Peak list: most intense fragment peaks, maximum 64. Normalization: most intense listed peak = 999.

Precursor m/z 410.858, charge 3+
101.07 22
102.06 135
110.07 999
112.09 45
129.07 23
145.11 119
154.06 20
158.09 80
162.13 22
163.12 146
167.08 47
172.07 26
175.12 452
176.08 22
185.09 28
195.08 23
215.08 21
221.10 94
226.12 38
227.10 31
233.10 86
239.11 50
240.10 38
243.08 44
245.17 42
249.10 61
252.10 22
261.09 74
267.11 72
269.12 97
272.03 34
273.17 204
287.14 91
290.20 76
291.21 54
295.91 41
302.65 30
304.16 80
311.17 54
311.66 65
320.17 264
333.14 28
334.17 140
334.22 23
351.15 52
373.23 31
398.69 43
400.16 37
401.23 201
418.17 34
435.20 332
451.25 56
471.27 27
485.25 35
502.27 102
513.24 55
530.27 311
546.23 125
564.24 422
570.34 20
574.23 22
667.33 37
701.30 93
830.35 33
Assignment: [iTRAQ4plex]-QQEHEMER 0.99
PTMs: an iTRAQ 4-plex tag on the N-terminus; Formula: C46[13C]3H79N16[15N]O18S; Intensity explained: 75%; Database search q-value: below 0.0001; Observed mass: 1229.552 Da
Ion assignments:
110.07	imm. H
175.12	y1
564.24	y4
435.20	y3
530.27	b3
273.17	b1
401.23	b2
334.17	b4^2+
102.06	imm. E
546.23	y4-H2O
145.11	whole tag
502.27	a3
701.30	y5
287.14	y2-NH3
233.10	internal EM-CO
158.09	y1-NH3
304.16	y2
261.09	internal EM
267.11	internal EH
249.10	internal EH-H2O
513.24	b3-NH3
351.15	y5^2+
239.11	internal EH-CO
112.09	imm. R-NH3
243.08	internal EM-H2O
398.69	b5^2+
245.17	a1
667.33	b4
418.17	y3-NH3
830.35	y6
373.23	a2
101.07	imm. Q

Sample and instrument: The sample material stems from Mus musculus. Recorded for this sample: material: sperm; itraq mix: Cmtm4 knockout and wild type. The proteins were cleaved with trypsin. Note that the instrument was Q Exactive.